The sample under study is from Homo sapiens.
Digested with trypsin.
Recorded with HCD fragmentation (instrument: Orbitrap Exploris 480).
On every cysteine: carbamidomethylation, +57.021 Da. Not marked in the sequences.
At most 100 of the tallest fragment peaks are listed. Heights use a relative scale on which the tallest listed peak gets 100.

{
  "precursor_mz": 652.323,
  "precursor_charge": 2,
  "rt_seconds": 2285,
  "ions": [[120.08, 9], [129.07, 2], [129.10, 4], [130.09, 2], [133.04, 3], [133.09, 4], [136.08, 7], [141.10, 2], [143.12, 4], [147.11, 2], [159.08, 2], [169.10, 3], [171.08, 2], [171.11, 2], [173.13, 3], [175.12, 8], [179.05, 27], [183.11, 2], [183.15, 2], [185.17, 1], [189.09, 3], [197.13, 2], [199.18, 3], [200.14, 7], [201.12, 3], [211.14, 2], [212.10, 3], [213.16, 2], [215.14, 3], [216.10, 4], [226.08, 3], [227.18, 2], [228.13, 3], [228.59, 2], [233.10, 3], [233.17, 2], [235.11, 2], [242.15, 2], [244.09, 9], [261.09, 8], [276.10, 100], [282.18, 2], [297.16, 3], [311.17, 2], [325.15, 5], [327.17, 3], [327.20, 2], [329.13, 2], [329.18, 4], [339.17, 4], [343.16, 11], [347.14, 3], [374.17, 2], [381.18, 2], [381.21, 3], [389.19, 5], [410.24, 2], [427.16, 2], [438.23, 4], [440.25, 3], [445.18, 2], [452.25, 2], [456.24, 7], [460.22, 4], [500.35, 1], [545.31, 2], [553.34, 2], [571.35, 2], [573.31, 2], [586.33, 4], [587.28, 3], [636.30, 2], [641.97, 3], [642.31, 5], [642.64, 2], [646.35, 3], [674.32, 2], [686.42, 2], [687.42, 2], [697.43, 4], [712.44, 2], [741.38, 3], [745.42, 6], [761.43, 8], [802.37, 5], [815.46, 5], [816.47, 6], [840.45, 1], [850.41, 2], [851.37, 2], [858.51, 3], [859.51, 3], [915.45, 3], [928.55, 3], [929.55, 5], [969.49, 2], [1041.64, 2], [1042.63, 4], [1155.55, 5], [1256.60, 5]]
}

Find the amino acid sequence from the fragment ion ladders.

Precursor: m/z 652.323; charge: 2+; neutral mass: 1302.631 Da.

y ions in order from the C-terminus, measured from water plus a proton (19.018):
y1 179.05: +160.03 = C(+57.02)
y2 276.10: +97.05 = P
y3 389.19: +113.09 = L/I
Remaining mass between the last y ion and MH+: 914.45 = an unread stretch

b-ion ladder, read starting at the N-terminus, from a single proton (1.007):
b2 244.09: +243.08 = tentatively D + Q, or E + N, or G + W, order unknown
b3 343.16: +99.07 = V
b4 456.24: +113.08 = L/I
b5 587.28: +131.04 = M
b6 674.32: +87.04 = S
b7 802.37: +128.05 = Q
b8 915.45: +113.08 = L/I
MH+ - H2O - last b ion: 370.18 = an unread stretch

The steps fix <243.08>VLMSQLLPC, where a mass stands for residues that they leave open. Any L could be I.

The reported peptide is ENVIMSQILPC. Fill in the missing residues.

EN weighs 243.086, for the gap of 243.08.
The peptide's calculated mass is 1302.631 Da.

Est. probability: 0.99
Peak annotations:
- y1 +C, 179.05
- y2 +P, 276.10
- y3 +L, 389.19
- b2 +EN, 244.09
- b3 +V, 343.16
- b4 +I, 456.24
- b5 +M, 587.28
- b6 +S, 674.32
- b7 +Q, 802.37
- b8 +I, 915.45
- b2-H2O, 226.08
- b3-H2O, 325.15
- b4-H2O, 438.23
- a2, 216.10
- internal LP-CO, 183.15
- internal VI-CO, 185.17
- internal IL-CO, 199.18
- internal LP, 211.14
- internal VI, 213.16
- internal IL, 227.18
- internal QI, 242.15
- internal SQI-H2O, 311.17
- internal NVI, 327.20
- internal MSQ-H2O, 329.13
- internal SQI, 329.18
- internal MSQ, 347.14
- internal IMSQ, 460.22
- imm C(cam), 133.04